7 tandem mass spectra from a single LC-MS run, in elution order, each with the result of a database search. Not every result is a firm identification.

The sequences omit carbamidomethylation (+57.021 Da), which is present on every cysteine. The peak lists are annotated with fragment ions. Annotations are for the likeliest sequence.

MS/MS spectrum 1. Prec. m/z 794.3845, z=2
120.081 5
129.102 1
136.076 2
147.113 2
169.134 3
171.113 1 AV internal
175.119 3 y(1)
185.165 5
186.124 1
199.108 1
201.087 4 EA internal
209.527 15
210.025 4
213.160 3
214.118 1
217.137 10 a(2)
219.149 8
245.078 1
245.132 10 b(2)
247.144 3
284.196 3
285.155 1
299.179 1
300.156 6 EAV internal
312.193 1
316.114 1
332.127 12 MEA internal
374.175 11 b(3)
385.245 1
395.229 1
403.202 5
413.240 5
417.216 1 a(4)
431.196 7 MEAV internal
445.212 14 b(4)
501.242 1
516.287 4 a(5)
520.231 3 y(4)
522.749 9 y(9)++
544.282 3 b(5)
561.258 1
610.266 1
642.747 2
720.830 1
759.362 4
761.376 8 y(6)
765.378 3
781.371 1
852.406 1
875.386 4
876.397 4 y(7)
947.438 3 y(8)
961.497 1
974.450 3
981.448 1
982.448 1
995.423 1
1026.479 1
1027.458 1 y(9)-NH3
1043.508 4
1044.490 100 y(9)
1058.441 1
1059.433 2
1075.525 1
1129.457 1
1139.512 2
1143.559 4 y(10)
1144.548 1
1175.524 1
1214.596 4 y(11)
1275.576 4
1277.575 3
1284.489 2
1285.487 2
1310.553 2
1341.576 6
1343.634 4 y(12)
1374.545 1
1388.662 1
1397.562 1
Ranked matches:
- IMEAVPAN(+0.98)QLCGQR, confident

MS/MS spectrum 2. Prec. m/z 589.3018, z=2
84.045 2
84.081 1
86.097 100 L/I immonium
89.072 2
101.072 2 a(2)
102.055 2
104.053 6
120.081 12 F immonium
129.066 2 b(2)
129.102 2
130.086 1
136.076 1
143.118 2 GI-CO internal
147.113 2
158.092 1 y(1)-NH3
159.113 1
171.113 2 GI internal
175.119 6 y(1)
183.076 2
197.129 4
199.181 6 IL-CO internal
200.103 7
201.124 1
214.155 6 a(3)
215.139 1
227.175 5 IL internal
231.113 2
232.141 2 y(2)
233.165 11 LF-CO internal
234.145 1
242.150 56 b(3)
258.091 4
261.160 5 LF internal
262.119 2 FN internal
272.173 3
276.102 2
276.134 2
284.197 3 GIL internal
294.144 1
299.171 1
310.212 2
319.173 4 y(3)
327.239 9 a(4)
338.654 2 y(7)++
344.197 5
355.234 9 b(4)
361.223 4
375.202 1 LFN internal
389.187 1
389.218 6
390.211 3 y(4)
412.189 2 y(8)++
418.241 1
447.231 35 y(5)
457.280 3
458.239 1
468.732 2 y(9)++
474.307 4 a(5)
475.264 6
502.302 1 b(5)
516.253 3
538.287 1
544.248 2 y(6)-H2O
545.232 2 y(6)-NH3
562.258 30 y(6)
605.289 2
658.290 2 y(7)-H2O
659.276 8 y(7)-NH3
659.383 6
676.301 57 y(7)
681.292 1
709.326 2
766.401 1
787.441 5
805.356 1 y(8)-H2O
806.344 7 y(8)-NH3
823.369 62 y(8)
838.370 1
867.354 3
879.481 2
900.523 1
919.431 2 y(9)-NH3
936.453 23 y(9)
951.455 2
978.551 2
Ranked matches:
- AGILFNN(+0.98)GASGR, confident

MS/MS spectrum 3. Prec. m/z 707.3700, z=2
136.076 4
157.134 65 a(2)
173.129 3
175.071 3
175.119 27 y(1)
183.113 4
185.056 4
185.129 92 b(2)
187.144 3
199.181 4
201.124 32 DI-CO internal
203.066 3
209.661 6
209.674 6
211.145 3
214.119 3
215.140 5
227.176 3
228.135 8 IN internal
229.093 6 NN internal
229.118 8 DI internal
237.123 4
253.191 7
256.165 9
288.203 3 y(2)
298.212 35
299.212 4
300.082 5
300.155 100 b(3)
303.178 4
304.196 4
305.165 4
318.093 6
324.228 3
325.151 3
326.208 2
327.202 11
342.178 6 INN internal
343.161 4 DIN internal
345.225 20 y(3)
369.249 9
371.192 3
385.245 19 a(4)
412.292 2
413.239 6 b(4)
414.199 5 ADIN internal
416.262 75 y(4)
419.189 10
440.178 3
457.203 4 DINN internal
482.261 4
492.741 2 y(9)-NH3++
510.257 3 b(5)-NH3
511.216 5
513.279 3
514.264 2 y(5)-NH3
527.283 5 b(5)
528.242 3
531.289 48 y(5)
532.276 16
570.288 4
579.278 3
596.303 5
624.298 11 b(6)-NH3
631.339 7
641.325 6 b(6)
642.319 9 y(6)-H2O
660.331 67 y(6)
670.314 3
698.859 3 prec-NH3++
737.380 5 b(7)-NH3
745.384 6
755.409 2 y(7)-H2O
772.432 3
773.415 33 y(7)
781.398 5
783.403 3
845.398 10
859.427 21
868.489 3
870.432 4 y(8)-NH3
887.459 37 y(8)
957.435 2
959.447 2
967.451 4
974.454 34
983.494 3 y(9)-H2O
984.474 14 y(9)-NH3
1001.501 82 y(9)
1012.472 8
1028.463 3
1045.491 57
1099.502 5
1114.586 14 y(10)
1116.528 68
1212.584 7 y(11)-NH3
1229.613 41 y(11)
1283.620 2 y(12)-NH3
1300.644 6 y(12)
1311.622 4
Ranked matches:
- LADINNLEN(+0.98)AGIR, confident

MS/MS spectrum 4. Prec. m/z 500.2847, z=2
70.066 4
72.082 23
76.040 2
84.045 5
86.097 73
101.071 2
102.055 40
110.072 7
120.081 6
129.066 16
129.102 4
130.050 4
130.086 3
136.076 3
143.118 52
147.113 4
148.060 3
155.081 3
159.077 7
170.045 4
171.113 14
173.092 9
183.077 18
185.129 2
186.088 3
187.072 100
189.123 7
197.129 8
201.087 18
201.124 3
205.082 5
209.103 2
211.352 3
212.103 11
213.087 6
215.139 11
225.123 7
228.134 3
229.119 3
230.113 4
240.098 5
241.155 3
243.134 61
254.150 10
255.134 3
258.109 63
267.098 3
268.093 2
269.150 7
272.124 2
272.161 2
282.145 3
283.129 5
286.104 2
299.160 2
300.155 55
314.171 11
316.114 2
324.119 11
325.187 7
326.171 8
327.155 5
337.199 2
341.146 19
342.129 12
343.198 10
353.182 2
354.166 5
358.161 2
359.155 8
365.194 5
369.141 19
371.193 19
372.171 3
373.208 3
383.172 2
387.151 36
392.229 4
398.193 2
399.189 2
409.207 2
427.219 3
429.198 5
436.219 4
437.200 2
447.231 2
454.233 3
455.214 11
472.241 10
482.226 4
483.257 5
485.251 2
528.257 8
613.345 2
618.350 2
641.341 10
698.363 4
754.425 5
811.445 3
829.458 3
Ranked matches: unassigned

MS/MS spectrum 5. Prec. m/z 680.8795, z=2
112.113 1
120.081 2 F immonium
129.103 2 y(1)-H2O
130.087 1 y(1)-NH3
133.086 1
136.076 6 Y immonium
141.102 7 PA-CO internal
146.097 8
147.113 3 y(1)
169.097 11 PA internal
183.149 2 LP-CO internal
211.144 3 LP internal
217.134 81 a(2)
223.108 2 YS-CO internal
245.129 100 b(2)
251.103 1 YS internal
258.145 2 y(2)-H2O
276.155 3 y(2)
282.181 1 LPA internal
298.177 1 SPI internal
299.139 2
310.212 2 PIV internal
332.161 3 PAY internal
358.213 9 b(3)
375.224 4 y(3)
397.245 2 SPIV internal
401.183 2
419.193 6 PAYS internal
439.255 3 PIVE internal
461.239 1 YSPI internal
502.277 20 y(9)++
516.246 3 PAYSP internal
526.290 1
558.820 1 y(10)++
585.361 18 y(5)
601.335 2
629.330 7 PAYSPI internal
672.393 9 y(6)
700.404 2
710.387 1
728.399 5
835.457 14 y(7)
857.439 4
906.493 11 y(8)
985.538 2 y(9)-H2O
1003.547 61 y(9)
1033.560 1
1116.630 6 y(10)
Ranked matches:
- (+26.02)-AFLPAYSPIVEK, likely

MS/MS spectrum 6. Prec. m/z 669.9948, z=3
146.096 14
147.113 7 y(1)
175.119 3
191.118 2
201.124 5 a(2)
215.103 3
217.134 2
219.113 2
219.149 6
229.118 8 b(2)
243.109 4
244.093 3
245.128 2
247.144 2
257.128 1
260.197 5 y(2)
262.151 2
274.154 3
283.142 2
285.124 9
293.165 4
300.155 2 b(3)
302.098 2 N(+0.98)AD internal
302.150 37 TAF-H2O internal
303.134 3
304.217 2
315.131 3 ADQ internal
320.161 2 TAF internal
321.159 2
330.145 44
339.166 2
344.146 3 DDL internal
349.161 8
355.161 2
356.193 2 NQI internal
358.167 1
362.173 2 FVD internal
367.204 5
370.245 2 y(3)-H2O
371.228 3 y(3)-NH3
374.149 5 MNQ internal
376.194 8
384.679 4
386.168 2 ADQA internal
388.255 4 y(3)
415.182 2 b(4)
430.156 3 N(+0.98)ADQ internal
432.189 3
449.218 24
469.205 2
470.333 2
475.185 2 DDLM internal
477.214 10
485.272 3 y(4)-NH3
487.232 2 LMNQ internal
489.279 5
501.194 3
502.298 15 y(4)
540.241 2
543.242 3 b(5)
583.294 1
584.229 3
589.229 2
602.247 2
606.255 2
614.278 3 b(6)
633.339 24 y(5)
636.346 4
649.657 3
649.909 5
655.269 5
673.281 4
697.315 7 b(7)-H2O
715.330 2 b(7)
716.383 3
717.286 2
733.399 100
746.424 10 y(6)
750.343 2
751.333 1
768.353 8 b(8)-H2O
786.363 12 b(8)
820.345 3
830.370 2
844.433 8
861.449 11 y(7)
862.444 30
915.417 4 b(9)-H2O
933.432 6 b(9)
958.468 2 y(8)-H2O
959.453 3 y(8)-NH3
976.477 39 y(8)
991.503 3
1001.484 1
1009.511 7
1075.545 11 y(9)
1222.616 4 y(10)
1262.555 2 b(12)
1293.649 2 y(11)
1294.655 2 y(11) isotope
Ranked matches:
- IN(+0.98)ADQATAFVDDLMNQIK, confident

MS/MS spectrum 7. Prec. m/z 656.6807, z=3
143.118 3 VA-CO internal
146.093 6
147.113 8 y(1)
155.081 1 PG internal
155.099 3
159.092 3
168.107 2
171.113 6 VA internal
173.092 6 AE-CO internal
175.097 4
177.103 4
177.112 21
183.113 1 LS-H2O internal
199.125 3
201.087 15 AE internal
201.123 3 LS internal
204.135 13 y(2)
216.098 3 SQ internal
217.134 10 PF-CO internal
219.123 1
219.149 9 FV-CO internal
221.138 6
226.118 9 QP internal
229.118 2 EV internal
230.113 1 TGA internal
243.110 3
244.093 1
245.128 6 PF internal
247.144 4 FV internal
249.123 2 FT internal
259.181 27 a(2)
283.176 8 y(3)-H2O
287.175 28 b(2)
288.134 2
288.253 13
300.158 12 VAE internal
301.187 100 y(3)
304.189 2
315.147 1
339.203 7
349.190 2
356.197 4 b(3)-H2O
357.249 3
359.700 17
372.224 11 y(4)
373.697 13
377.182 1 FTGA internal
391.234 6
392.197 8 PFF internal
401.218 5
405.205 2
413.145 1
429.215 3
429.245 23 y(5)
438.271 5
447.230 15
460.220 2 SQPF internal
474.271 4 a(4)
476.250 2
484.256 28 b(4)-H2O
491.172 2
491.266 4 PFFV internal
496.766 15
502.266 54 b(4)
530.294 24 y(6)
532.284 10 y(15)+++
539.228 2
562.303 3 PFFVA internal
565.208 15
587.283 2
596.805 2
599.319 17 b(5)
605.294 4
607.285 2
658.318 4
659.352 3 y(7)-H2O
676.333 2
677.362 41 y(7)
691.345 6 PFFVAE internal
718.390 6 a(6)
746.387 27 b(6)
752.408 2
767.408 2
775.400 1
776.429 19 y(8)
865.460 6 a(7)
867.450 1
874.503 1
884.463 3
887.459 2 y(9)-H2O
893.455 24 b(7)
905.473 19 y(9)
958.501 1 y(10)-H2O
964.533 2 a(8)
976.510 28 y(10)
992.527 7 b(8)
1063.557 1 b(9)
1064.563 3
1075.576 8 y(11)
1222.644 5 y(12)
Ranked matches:
- (+26.02)-FLSQPFFVAEVFTGAPGK, probable

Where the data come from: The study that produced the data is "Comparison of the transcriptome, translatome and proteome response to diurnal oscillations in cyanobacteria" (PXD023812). The sample material stems from Synechocystis sp. PCC 6803 substr. GT-I. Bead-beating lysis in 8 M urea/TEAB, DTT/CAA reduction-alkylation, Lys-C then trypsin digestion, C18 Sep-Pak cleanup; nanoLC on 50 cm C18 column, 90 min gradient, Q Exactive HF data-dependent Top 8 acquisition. Recorded for this sample: strain: PCC 6803 substrain GT-I; material: cells; medium: BG-11; setting: turbidostat photobioreactor, artificial day-night light regime, 7% CO2. Protease for the digest: trypsin. Fragmentation by HCD; spectra measured on Q Exactive HF.